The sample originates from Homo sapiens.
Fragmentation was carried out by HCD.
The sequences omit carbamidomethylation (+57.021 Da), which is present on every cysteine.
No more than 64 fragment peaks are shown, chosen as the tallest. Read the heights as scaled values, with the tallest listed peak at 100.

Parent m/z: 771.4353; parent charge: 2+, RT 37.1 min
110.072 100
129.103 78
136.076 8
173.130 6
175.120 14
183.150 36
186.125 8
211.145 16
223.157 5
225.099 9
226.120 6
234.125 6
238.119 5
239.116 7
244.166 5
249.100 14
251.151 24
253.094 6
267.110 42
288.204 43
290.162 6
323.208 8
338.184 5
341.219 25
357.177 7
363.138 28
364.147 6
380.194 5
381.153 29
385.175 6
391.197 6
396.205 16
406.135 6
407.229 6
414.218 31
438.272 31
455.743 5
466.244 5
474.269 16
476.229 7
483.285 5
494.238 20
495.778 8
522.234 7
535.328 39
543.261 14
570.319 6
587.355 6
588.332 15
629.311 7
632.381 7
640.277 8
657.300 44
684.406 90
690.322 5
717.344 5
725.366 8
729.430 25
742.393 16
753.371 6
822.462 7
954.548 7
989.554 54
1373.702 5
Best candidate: HSLHLPQPPPPPPK 99%
Chemical formula: C73H112N20O17
Monoisotopic mass: 1540.8514 Da
Precursor error: +3.0 ppm
Intensity explained: 34%
Bond coverage: 9 of 13
Taxon: Homo sapiens
Observed mass: 1540.856 Da
Order not shown by the fragments: H1-S2, H4-L5, P6-Q7, P13-K14
Matched peaks: 110.07: imm. H; 129.10: y1-H2O; 225.10: b2; 244.17: y2; 323.21: y3-H2O; 338.18: b3; 341.22: y3; 407.23: b7^2; 438.27: y4; 455.74: b8^2; 535.33: y5; 570.32: b5-H2O; 588.33: b5; 632.38: y6; 729.43: y7; 954.55: y9